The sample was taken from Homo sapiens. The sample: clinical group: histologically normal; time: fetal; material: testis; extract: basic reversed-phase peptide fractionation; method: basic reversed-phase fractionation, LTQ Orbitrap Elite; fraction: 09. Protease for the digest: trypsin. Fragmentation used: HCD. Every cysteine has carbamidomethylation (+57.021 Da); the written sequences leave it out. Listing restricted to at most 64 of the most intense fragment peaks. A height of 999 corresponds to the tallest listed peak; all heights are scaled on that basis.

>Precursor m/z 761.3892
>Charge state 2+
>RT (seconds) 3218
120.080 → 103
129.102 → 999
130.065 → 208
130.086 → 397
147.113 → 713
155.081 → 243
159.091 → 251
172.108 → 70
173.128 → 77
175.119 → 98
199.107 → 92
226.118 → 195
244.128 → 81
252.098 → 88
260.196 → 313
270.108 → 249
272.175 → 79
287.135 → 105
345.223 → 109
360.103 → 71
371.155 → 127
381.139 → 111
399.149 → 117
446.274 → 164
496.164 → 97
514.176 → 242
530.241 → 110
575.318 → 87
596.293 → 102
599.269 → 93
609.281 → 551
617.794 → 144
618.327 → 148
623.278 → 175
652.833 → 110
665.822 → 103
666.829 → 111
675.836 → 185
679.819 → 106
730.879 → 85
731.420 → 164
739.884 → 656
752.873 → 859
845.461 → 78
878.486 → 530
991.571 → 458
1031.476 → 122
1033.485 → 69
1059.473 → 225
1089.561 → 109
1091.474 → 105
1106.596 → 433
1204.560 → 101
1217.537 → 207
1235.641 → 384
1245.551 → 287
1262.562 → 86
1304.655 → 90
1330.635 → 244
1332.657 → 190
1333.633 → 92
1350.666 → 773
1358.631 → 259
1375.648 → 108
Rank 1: [+43.0058]-KDEDLFREWLK
Confidence: very high
Elemental formula: C69H104N18O21; Precursor mass error: +1.0 ppm; Order taken from the database: none
Labelled peaks:
* 147.113 = y1 +K
* 260.196 = y2 +L
* 446.274 = y3 +W
* 575.318 = y4 +E
* 731.420 = y5 +R
* 878.486 = y6 +F
* 991.571 = y7 +L
* 1106.596 = y8 +D
* 1235.641 = y9 +E
* 618.327 = y9²⁺
* 1350.666 = y10 +D
* 675.836 = y10²⁺
* 172.108 = b1 +[+43.0058]-K
* 287.135 = b2 +D
* 1375.648 = b10
* 129.102 = y1-H2O
* 130.086 = y1-NH3
* 1089.561 = y8-NH3
* 1332.657 = y10-H2O
* 1333.633 = y10-NH3
* 666.829 = y10-H2O²⁺
* 270.108 = b2-NH3
* 399.149 = b3-NH3
* 514.176 = b4-NH3
* 1059.473 = b8-NH3
* 530.241 = b8-NH3²⁺
* 1245.551 = b9-NH3
* 623.278 = b9-NH3²⁺
* 1358.631 = b10-NH3
* 679.819 = b10-NH3²⁺
* 752.873 = prec-NH3²⁺
* 360.103 = int DED
* 120.080 = immonium F
* 159.091 = immonium W